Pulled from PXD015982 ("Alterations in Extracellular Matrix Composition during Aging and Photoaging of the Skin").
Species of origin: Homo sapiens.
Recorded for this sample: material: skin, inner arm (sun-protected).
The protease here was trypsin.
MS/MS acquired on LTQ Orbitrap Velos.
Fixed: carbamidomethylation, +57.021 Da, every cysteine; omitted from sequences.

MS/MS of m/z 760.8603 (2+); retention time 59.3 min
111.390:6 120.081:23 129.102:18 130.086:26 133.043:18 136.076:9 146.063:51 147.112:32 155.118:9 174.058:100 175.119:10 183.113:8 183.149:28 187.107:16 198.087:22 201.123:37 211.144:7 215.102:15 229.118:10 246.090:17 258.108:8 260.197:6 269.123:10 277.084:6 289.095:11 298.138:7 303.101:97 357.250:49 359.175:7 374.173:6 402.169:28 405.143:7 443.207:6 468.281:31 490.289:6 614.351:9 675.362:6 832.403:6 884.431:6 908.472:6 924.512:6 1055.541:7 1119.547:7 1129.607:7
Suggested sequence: (ac)-MEVM(ox)NLMEQPIK - tentative / (ac)-MEVMNLM(ox)EQPIK - tentative
Neutral mass: 1519.706 Da
Peak assignments for the first candidate: y1 at 147.112, y2 at 260.197, y3 at 357.250, y5 at 614.351, y9 at 1119.547, b1 at 174.058, b2 at 303.101, b3 at 402.169, y1-H2O at 129.102, y1-NH3 at 130.086, y4-NH3 at 468.281, a1 at 146.063, a3 at 374.173, internal PI-CO at 183.149, internal EV-CO at 201.123, internal PI at 211.144, internal EV at 229.118, internal EQ at 258.108, internal NLM at 359.175